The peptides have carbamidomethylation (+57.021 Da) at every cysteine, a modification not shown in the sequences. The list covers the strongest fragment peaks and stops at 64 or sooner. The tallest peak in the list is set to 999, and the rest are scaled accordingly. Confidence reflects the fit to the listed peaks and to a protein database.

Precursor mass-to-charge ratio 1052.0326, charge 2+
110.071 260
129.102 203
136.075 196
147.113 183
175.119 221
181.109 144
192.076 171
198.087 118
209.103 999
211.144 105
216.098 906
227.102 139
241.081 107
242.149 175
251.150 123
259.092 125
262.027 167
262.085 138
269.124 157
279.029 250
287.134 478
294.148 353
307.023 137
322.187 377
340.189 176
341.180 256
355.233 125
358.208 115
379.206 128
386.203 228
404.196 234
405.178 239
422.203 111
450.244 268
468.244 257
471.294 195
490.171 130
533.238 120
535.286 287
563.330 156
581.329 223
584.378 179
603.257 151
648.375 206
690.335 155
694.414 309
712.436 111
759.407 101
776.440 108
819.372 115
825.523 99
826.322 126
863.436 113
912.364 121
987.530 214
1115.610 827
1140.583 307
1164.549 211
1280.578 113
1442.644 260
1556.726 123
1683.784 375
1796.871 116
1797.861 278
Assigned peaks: 216.098 -> b2 | 1115.610 -> y9 | 287.134 -> b3 | 294.148 -> y2 | 694.414 -> int PEIQLL | 535.286 -> y4 | 468.244 -> int PEIQ | 405.178 -> y3-NH3 | 404.196 -> y3-H2O | 386.203 -> b4 | 581.329 -> int PEIQL | 648.375 -> y5 | 129.102 -> y1-H2O | 471.294 -> y4-CH4SO | 147.113 -> y1 | 584.378 -> y5-CH4SO | 340.189 -> int LPE | 269.124 -> b3-H2O | 490.171 -> int M(ox)NNN | 355.233 -> int IQL | 533.238 -> b5 | 198.087 -> b2-H2O | 358.208 -> a4 | 422.203 -> y3 | 712.436 -> y6-CH4SO | 759.407 -> y6-NH3 | 825.523 -> y7-CH4SO
Call: NTAVM(ox)NNNLPEIQLLQM(ox)K - secure
Mods: oxidation on M5 and oxidation on M17 | Formula: C88H151N25O30S2 | Error: +0.3 ppm | Matched intensity: 47% | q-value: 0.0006 | Protein: Mitochondrial inner membrane protein OXA1L (LOC118274165, A0A2H1WF98) | Taxon: Spodoptera frugiperda | Measured neutral mass: 2102.051 Da | Order not fixed by the main ion series: N1-T2, N6-L9, P10-Q13

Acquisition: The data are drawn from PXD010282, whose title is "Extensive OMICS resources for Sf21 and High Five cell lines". Species listed for the study: Spodoptera frugiperda and Trichoplusia ni. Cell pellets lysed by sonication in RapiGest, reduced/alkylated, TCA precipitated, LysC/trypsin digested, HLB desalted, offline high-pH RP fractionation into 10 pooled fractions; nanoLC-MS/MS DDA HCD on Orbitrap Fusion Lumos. Sample conditions: strain: Sf21; material: cells; extract: tryptic peptides, high pH reversed-phase prefractionated; method: MaxQuant Andromeda peak list, HCD FTMS. The digestion used trypsin. These are deconvoluted peaks, so an ion of higher charge, the precursor included, can appear at its 1+ m/z.